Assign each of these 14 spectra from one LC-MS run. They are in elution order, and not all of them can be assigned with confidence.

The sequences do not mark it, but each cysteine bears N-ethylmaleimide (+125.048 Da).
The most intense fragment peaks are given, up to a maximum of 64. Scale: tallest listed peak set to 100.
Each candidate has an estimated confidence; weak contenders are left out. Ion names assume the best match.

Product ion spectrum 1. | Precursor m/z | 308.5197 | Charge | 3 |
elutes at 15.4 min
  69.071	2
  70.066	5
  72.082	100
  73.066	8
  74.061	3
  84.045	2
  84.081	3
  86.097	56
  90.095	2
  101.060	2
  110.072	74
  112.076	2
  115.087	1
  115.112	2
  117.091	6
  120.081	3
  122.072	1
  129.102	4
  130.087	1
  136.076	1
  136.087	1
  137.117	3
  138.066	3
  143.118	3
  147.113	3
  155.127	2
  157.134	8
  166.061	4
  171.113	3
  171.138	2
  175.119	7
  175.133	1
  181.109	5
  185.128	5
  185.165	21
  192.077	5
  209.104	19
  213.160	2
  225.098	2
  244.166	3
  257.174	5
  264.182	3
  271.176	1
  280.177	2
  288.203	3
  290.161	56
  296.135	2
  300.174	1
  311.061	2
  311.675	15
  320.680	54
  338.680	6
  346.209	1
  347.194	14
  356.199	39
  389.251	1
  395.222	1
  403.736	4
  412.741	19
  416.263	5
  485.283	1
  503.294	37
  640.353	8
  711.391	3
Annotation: {"V immonium": 72.08, "Q-NH3 immonium": 84.05, "L/I immonium": 86.10, "H immonium": 110.07, "int. IA-CO": 157.13, "y1": 175.12, "int. AH-CO": 181.11, "int. IA": 185.13, "a2": 185.17, "int. AH": 209.10, "b2": 213.16, "int. HS": 225.10, "y2-NH3": 271.18, "y2": 288.20, "int. AHS": 296.14, "y5-H2O^2": 311.68, "y5^2": 320.68, "y6-H2O^2": 347.19, "y6^2": 356.20, "y7-H2O^2": 403.74, "y7^2": 412.74, "y3": 416.26, "y4-H2O": 485.28, "y4": 503.29, "y5": 640.35, "y6": 711.39}
Proposed sequence: VIAHSQIR (near certain)

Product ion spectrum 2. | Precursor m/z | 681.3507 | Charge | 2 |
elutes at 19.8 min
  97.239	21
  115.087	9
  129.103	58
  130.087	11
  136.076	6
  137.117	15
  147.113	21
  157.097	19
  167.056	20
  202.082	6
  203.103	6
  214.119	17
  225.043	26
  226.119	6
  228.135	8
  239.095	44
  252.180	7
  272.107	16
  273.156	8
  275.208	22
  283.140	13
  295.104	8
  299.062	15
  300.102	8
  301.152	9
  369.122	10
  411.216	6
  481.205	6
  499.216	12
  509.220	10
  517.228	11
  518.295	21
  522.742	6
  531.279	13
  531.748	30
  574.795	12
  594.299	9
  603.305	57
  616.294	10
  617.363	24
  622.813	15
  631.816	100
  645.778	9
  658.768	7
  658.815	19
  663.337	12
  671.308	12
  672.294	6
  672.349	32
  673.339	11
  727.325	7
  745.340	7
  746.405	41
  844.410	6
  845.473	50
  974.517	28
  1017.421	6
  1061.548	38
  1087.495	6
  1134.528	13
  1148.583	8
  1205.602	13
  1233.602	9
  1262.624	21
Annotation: {"a2": 129.10, "y1-NH3": 130.09, "y1": 147.11, "b2": 157.10, "int. GGS": 202.08, "b3": 214.12, "a4": 273.16, "y2": 275.21, "b4-H2O": 283.14, "b4": 301.15, "b6-H2O": 499.22, "b6": 517.23, "y4": 518.30, "y9^2": 531.28, "y10^2": 574.80, "y11-H2O^2": 594.30, "y11^2": 603.31, "b7": 616.29, "y5": 617.36, "y12-H2O^2": 622.81, "y12^2": 631.82, "p-H2O^2": 672.35, "b8-H2O": 727.33, "b8": 745.34, "y6": 746.41, "b9": 844.41, "y7": 845.47, "y8": 974.52, "y9": 1061.55, "b11": 1087.50, "y10": 1148.58, "y11": 1205.60, "y12": 1262.62}
Proposed sequence: VGGSSEVEVNEKK (near certain)

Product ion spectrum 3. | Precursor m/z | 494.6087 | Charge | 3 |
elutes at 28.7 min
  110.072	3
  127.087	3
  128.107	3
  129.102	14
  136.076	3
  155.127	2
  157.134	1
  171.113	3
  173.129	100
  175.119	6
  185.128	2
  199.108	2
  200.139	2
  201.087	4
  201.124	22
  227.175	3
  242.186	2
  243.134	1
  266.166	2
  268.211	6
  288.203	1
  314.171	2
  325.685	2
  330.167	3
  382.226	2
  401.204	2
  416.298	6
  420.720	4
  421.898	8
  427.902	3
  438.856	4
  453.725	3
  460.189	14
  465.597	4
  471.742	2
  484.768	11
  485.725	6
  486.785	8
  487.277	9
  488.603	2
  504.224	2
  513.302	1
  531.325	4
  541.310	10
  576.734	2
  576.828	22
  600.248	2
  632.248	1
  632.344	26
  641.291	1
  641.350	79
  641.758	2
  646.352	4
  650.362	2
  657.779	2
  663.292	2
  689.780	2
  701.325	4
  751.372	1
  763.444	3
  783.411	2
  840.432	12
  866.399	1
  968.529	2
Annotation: {"H immonium": 110.07, "int. AL-CO": 157.13, "a2": 173.13, "y1": 175.12, "int. AL": 185.13, "y3-NH3^2": 200.14, "int. EA": 201.09, "b2": 201.12, "int. LK": 242.19, "int. IE": 243.13, "y4^2": 266.17, "y2": 288.20, "int. IEA": 314.17, "b3": 330.17, "b4": 401.20, "y3": 416.30, "y7^2": 420.72, "y11^3": 427.90, "y12^3": 465.60, "y8^2": 484.77, "p-H2O^3": 488.60, "y4": 531.33, "y9^2": 541.31, "y10^2": 576.83, "y11-H2O^2": 632.34, "y11^2": 641.35, "y5": 646.35, "y6": 783.41, "y7": 840.43, "y8": 968.53}
Proposed sequence: SIEALKGHDDKIR (near certain)

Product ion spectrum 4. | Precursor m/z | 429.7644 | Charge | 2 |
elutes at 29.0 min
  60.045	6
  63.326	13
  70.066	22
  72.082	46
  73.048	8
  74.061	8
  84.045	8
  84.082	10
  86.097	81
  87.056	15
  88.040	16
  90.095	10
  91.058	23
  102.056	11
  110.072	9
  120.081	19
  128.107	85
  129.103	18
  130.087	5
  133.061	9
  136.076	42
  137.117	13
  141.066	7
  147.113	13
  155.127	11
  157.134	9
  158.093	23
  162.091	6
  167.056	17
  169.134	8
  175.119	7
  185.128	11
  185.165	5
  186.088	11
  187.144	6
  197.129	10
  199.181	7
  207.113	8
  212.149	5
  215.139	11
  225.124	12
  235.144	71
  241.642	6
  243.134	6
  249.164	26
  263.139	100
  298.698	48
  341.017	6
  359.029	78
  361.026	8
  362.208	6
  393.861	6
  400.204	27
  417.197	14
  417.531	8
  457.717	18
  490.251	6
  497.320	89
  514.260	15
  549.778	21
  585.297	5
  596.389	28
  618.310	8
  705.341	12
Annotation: {"P immonium": 70.07, "V immonium": 72.08, "K-NH3 immonium": 84.08, "Y immonium": 136.08, "y1-NH3": 158.09, "y1": 175.12, "a2": 235.14, "y4^2": 249.16, "b2": 263.14, "y5^2": 298.70, "b3": 362.21, "y4": 497.32, "y5": 596.39}
Proposed sequence: YVVPKPR (likely)

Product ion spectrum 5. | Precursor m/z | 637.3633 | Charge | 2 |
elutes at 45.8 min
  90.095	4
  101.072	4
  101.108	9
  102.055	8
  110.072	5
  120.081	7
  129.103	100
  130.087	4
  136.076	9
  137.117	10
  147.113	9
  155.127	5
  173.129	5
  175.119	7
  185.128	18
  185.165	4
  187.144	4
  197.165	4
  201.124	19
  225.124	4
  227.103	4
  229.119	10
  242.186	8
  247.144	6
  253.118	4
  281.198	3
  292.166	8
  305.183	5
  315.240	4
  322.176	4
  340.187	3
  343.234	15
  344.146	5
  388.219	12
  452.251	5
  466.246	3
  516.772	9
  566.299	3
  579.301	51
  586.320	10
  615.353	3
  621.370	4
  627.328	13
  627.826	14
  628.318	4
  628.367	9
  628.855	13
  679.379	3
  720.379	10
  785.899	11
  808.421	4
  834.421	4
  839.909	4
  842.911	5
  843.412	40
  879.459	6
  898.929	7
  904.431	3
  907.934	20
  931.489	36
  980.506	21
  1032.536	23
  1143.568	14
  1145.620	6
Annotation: {"a1": 101.11, "F immonium": 120.08, "y1-H2O": 129.10, "y1-NH3": 130.09, "y1": 147.11, "b2": 242.19, "a3": 315.24, "b3": 343.23, "y4": 388.22, "y9^2": 466.25, "y10^2": 516.77, "y6": 586.32, "y9": 931.49, "y10": 1032.54, "y11": 1145.62}
Proposed sequence: KITPFTPTPGSK (near certain)
Probably mixed in: KYTAEQVFGTK [z=2] - b2 292.17, y3 305.18, y4 452.25, y6 679.38, y7 808.42, y8 879.46, y9 980.51, y10 1143.57

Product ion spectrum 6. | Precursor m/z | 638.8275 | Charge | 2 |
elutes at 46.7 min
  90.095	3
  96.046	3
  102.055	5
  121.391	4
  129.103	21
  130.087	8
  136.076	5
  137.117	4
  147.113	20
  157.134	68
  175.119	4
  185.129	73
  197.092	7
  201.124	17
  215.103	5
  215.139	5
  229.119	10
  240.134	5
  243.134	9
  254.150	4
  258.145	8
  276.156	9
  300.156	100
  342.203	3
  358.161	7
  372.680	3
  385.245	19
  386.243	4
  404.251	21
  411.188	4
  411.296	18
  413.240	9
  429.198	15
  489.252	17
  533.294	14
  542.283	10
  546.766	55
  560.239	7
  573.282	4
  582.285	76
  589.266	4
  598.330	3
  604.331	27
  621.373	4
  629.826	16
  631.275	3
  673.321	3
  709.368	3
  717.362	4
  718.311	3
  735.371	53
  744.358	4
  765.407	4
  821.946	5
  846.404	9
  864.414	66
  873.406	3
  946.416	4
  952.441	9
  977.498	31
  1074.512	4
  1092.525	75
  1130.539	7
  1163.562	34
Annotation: {"E immonium": 102.06, "y1-H2O": 129.10, "y1-NH3": 130.09, "y1": 147.11, "a2": 157.13, "b2": 185.13, "int. DL-CO": 201.12, "int. LE-CO": 215.14, "int. DL": 229.12, "int. LE": 243.13, "y2-H2O": 258.15, "y2": 276.16, "b3": 300.16, "int. DLE": 358.16, "a4": 385.25, "y3-H2O": 386.24, "y3": 404.25, "b4": 413.24, "int. ADLE": 429.20, "y8^2": 489.25, "y4": 533.29, "b5": 542.28, "y9^2": 546.77, "y10-H2O^2": 573.28, "y10^2": 582.29, "y5": 604.33, "p-H2O^2": 629.83, "b6": 673.32, "y6-H2O": 717.36, "y6": 735.37, "b7": 744.36, "y7-H2O": 846.40, "y7": 864.41, "b8": 873.41, "y8": 977.50, "y9-H2O": 1074.51, "y9": 1092.53, "b10": 1130.54, "y10": 1163.56}
Proposed sequence: IADLEMAEKEK (near certain)

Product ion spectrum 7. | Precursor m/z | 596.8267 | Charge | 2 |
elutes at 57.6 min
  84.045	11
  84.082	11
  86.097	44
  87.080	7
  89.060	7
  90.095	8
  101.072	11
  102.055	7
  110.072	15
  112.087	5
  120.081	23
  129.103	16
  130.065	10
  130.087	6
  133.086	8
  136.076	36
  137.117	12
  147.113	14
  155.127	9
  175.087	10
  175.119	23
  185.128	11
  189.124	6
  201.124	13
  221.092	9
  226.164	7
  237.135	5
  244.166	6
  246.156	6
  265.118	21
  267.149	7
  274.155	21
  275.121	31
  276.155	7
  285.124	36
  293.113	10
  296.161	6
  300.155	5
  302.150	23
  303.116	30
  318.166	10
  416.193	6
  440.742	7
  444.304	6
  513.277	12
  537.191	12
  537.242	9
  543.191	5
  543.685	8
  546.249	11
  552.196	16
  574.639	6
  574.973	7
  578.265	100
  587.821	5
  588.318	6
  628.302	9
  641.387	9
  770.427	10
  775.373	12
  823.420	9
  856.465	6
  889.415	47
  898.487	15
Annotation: {"L/I immonium": 86.10, "R-NH3 immonium": 112.09, "Y immonium": 136.08, "y1": 175.12, "b2": 221.09, "b3-H2O": 302.15, "y3": 444.30, "p-H2O^2": 587.82, "p-NH3^2": 588.32, "y7-NH3": 856.47}
Proposed sequence: GYVSINDIRR (likely)

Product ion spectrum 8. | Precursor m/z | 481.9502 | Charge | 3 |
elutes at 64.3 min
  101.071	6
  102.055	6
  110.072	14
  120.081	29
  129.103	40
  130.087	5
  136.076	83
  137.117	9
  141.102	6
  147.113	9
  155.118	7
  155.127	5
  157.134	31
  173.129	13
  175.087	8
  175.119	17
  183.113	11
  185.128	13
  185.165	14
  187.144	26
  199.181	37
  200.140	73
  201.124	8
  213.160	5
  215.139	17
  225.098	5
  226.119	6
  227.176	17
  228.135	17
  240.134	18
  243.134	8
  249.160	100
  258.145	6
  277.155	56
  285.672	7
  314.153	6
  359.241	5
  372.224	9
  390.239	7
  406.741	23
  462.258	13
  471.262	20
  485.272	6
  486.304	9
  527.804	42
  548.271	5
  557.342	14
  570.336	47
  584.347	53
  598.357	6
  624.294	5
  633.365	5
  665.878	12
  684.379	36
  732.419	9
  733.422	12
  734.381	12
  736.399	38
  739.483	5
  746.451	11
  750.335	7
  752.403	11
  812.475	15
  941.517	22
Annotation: {"E immonium": 102.06, "Y immonium": 136.08, "int. AI-CO": 157.13, "y1": 175.12, "int. AI": 185.13, "int. II-CO": 199.18, "int. IE-CO": 215.14, "int. II": 227.18, "int. EK-H2O": 240.13, "int. IE": 243.13, "a2": 249.16, "int. EK": 258.15, "b2": 277.16, "y5^2": 285.67, "y3": 359.24, "b3-H2O": 372.22, "b3": 390.24, "y7^2": 406.74, "y8-H2O^2": 462.26, "y8^2": 471.26, "int. IEKN": 485.27, "y9^2": 527.80, "y5": 570.34, "y10^2": 584.35, "y11^2": 665.88, "y6": 684.38, "y7": 812.48, "y8": 941.52}
Proposed sequence: LYIIEKNPNAIR (near certain)

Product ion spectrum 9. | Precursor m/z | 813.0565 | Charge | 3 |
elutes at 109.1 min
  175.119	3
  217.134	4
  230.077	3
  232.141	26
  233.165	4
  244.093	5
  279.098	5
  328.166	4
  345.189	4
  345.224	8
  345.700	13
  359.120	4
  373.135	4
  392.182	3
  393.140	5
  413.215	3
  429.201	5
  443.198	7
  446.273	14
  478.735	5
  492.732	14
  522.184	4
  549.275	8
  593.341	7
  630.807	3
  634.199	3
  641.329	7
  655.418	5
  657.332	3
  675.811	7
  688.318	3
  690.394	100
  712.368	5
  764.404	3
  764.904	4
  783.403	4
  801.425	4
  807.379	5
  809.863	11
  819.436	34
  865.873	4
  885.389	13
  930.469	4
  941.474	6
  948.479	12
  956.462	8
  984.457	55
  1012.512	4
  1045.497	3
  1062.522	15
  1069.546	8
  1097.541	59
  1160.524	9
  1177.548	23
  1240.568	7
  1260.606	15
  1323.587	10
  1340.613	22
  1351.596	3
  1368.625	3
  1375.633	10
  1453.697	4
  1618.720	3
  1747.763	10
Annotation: {"y1": 175.12, "int. DN": 230.08, "y2": 232.14, "int. NE": 244.09, "int. YD": 279.10, "b3-NH3": 328.17, "b3": 345.19, "y3": 345.22, "y6^2": 345.70, "int. DNE": 359.12, "int. NEE": 373.14, "int. IYD": 392.18, "int. YDN": 393.14, "b7^2": 443.20, "y4": 446.27, "b8^2": 492.73, "int. YDNE": 522.18, "b9^2": 549.28, "y5": 593.34, "b10^2": 630.81, "b6": 657.33, "b11^2": 688.32, "y6": 690.39, "y7-H2O": 801.43, "p-NH3^3": 807.38, "b13^2": 809.86, "y7": 819.44, "b14-NH3^2": 865.87, "b7": 885.39, "y8-H2O": 930.47, "y8": 948.48, "a8": 956.46, "b8": 984.46, "y9-NH3": 1045.50, "y9": 1062.52, "a9": 1069.55, "b9": 1097.54, "y10-NH3": 1160.52, "y10": 1177.55, "b10": 1260.61, "y11-NH3": 1323.59, "y11": 1340.61, "b11": 1375.63, "y12": 1453.70, "b13": 1618.72, "b14": 1747.76}
Proposed sequence: TSRPNTCVIYDNEEPFTIGR (near certain)

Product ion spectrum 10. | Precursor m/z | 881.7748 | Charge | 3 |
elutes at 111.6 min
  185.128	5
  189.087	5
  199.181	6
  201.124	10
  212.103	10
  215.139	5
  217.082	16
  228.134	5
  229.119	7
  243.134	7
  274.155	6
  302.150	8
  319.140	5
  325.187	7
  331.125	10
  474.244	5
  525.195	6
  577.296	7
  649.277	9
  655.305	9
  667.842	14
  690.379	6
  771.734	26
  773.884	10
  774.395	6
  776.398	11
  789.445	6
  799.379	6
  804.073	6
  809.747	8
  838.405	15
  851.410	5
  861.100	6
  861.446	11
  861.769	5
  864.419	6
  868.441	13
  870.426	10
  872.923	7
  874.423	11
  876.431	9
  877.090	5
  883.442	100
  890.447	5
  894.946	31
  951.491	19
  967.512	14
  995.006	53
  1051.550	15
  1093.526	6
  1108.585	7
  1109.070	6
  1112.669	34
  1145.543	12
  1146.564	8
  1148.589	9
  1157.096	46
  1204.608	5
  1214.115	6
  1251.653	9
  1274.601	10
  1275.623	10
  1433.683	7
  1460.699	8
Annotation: {"a2": 189.09, "b2": 217.08, "int. PNL": 325.19, "b3": 331.13, "b5-NH3": 525.20, "b6": 655.31, "y20^3": 771.73, "y13^2": 773.88, "y21^3": 809.75, "y14^2": 838.41, "y7": 890.45, "y15^2": 894.95, "y16^2": 951.49, "y17^2": 995.01, "y18^2": 1051.55, "y20-NH3^2": 1148.59, "y20^2": 1157.10, "y10": 1204.61, "y21^2": 1214.12, "y12": 1433.68}
Proposed sequence: TDNPNLSIIEINDNSIKEEDLEK (near certain)
Probably mixed in: MFGGQQPILVLSQNTK [z=2] - y5 577.30, b6 649.28, y6 690.38, y7 789.45, y10 1112.67

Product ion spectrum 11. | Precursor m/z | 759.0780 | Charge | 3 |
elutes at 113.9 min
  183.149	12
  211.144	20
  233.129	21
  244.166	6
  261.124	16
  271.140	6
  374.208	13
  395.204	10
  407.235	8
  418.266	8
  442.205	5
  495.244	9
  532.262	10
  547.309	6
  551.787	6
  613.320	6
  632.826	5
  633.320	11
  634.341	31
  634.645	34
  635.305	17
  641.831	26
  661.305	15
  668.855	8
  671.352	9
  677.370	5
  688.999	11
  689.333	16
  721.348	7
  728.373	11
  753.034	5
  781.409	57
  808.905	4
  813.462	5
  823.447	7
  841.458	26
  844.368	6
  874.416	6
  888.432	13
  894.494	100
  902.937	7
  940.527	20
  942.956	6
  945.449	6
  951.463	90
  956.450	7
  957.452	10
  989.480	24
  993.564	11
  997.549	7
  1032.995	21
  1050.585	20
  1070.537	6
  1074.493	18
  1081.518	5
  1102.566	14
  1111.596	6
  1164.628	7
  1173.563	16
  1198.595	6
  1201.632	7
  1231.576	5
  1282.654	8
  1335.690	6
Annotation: {"int. VGN": 271.14, "y4": 418.27, "y5": 547.31, "b12^2": 613.32, "b13-H2O^2": 632.83, "b13-NH3^2": 633.32, "y6": 634.34, "b13^2": 641.83, "b6": 671.35, "b7": 728.37, "y7": 781.41, "a8": 813.46, "b8-H2O": 823.45, "b8": 841.46, "y8": 894.49, "b9": 940.53, "y9": 993.56, "b10": 997.55, "y10": 1050.59, "b11": 1111.60, "y11": 1164.63, "b13": 1282.65, "y13": 1335.69}
Proposed sequence: LYGHTVGIVGNNGVLFSESALK (near certain)
Probably mixed in: IPYPGMTNAEVLTQVEHGYR [z=3] - b2 211.14, b3 374.21, y3 395.20, y4 532.26, y5 661.31, b8 874.42, y7 888.43, b9 945.45, y8 989.48, b10 1074.49, y9 1102.57, b11 1173.56, y10 1201.63

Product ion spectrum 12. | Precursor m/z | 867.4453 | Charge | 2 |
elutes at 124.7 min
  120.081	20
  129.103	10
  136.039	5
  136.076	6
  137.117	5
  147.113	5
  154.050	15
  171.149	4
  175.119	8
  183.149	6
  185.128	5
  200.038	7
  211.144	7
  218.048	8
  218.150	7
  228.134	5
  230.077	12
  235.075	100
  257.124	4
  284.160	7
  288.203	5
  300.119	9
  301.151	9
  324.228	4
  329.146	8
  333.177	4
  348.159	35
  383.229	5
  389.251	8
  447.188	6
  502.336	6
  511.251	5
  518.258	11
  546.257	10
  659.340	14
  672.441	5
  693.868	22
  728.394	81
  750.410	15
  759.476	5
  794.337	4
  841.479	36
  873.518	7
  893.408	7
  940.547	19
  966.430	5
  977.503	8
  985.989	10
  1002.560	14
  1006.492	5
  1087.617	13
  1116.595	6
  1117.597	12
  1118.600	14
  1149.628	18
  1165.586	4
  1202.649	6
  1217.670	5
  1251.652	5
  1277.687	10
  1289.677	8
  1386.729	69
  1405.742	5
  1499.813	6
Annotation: {"F immonium": 120.08, "y1": 175.12, "b3": 230.08, "y2": 288.20, "a4": 301.15, "b4": 329.15, "y3": 389.25, "y4": 502.34, "y6": 672.44, "y7": 759.48, "y8": 873.52, "y9": 1002.56, "y10": 1149.63, "y11": 1277.69, "y12": 1405.74}
Proposed sequence: DGGVQQFENSGLLTLR (near certain)

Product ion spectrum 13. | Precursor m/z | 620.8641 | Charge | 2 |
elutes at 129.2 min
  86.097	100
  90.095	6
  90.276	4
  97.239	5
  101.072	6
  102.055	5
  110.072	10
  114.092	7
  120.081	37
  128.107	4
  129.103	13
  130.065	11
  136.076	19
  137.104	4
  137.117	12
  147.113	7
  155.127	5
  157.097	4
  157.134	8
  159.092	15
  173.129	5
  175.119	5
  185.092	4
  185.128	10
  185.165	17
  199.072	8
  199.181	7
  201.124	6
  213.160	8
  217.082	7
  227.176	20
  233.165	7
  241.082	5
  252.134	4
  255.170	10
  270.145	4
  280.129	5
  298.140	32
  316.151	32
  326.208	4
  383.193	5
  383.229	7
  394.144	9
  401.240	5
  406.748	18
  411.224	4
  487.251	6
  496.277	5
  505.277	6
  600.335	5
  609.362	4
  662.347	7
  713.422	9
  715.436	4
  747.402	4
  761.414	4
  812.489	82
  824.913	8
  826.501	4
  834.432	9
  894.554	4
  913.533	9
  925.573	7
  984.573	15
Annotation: {"L/I immonium": 86.10, "a1": 102.06, "y1-H2O": 129.10, "y1": 147.11, "int. VI-CO": 185.17, "b2-H2O": 199.07, "int. IL-CO": 199.18, "int. VI": 213.16, "b2": 217.08, "int. IL": 227.18, "b3-H2O": 298.14, "b3": 316.15, "int. PGID": 383.19, "y8^2": 406.75, "b4-H2O": 411.22, "int. PGIDI": 496.28, "int. PGIDIL": 609.36, "y7": 715.44, "y8": 812.49, "y9": 925.57}
Proposed sequence: ESVIPGIDILGK (very likely)

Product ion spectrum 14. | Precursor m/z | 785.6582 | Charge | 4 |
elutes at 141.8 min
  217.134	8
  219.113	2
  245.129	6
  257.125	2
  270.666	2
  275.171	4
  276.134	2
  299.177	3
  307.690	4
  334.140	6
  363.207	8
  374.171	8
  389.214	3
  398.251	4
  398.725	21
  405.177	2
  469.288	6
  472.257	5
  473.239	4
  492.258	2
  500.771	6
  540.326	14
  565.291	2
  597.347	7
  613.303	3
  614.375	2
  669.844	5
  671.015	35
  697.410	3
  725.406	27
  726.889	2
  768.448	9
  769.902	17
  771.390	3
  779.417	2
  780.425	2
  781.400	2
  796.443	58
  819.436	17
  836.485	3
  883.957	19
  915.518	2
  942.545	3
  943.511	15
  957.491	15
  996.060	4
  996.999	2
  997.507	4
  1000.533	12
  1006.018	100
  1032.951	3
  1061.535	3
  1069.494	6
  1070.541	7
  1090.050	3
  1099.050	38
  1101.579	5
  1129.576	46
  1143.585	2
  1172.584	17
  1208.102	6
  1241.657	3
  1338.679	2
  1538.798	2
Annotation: {"int. PF-CO": 217.13, "int. AF": 219.11, "int. PF": 245.13, "int. AGQ": 257.13, "b5^2": 270.67, "y3": 275.17, "int. AFG": 276.13, "b6^2": 299.18, "int. FGE": 334.14, "b7^2": 363.21, "int. EPF": 374.17, "y4": 389.21, "b3": 398.25, "b8^2": 398.73, "int. AFGE": 405.18, "b4": 469.29, "b9^2": 472.26, "int. PFEV": 473.24, "b10-NH3^2": 492.26, "b10^2": 500.77, "b5": 540.33, "b11^2": 565.29, "b6": 597.35, "y11^2": 613.30, "y12^2": 669.84, "y18^3": 671.02, "a7": 697.41, "b7": 725.41, "a8": 768.45, "y14^2": 769.90, "b8-NH3": 779.42, "p-NH3^4": 781.40, "b8": 796.44, "y15^2": 819.44, "y16^2": 883.96, "a9": 915.52, "b9": 943.51, "y17^2": 957.49, "y18-NH3^2": 997.51, "b10": 1000.53, "y18^2": 1006.02, "y19-H2O^2": 1061.54, "y10": 1069.49, "y19^2": 1070.54, "y20-H2O^2": 1090.05, "y20^2": 1099.05, "a11": 1101.58, "b11": 1129.58, "y21^2": 1172.58, "y22^2": 1208.10, "y12": 1338.68, "y14": 1538.80}
Proposed sequence: RLQAAGQAFGEPFEVSILRPSDFSFNAGK (near certain)

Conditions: The sample under study is from Drosophila melanogaster. The proteins had been digested by trypsin. Mass spectrometer: Q Exactive Plus. Fragmentation method: HCD.